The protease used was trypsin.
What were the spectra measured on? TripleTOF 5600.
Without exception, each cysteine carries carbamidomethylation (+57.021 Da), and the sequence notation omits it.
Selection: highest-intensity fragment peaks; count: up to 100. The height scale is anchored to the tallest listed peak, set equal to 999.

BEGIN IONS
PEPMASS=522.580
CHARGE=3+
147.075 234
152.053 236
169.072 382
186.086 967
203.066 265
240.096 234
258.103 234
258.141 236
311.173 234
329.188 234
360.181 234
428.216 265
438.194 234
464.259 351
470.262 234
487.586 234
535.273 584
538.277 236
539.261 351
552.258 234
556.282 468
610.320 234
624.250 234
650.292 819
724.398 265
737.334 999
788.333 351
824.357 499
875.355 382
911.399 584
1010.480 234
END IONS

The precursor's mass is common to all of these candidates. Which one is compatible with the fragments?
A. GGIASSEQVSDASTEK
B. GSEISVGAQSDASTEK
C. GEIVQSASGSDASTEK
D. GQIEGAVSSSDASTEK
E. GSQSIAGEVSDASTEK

D
Counting the matched b and y ions gives 3 for A, 3 for B, 3 for C, 9 for D and 3 for E.

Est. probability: 0.99
Matched peaks:
737.33 y(7)
186.09 b(2)
650.29 y(6)
535.27 y(5)
911.40 y(9)
824.36 y(8)
556.28 b(6)
203.07 internal SD
428.22 b(4)
258.14 y(2)-H2O
360.18 y(3)-NH3
1010.48 y(10)